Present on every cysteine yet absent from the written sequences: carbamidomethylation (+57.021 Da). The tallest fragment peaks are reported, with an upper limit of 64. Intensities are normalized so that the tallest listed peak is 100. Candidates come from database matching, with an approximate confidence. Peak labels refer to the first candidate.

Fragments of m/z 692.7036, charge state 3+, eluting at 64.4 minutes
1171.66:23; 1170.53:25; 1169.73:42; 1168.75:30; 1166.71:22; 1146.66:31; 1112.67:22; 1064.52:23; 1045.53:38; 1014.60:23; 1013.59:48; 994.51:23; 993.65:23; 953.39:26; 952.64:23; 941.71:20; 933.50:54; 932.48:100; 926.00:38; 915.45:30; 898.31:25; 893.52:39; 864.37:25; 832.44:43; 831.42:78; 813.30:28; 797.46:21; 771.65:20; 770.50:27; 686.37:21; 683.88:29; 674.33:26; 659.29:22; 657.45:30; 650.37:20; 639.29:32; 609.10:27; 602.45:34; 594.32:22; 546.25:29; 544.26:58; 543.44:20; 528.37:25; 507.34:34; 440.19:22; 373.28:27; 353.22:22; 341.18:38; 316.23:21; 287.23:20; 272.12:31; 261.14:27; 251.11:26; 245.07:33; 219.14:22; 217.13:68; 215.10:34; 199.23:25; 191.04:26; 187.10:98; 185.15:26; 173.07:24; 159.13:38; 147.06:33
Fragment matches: 147.06 [y1] | 187.10 [y3²⁺] | 217.13 [a2] | 245.07 [b2] | 316.23 [a3] | 373.28 [y3] | 507.34 [b10-H2O²⁺] | 546.25 [b5] | 602.45 [y6] | 659.29 [b6] | 831.42 [y8] | 832.44 [y8 M+1] | 915.45 [y9-NH3] | 932.48 [y9] | 933.50 [y9 M+1] | 1045.53 [y10] | 1146.66 [y11]
Suggested sequence: MLVDSLGDVTITNDGATILK
Estimated confidence: 99%
Modified residues: none | Elemental formula: C89H154N22O32S | Precursor error: +3.3 ppm | Precursor neutral mass: 2075.089 Da

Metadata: Origin (species): Nitrosopumilus maritimus SCM1. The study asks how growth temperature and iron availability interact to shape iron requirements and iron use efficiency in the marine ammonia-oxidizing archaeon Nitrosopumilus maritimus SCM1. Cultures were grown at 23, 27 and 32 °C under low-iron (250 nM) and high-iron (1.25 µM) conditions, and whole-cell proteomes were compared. Experimental condition: strain: SCM1; material: whole cells; medium: trace metal clean medium with 1 mM ammonia. Digestion protease: trypsin. MS used: Orbitrap Fusion. Fragment masses are of low resolution, good to about 0.5 m/z.